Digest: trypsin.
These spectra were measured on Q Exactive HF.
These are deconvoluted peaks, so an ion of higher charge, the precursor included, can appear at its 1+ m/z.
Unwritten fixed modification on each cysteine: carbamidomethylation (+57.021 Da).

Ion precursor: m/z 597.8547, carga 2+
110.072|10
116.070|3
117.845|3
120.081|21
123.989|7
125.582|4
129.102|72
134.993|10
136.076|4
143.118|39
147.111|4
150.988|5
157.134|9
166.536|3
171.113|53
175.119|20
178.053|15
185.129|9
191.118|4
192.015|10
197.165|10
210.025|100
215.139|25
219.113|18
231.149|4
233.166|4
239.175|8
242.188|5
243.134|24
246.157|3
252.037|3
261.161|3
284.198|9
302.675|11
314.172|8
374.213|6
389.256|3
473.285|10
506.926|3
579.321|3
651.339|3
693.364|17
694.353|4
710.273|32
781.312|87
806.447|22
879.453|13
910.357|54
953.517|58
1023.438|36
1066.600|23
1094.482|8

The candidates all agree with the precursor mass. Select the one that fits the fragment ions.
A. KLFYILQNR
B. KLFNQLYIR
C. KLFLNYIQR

C, peptide KLFLNYIQR. b and y ions that find a matching peak: 6 for A, 6 for B and 8 for C.

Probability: 99%
Fragment annotation: y1 175.12, y4 579.32, y5 693.36, y6 806.45, y7 953.52, y8 1066.60, b2 242.19, b3 389.26, immonium F 120.08, immonium Y 136.08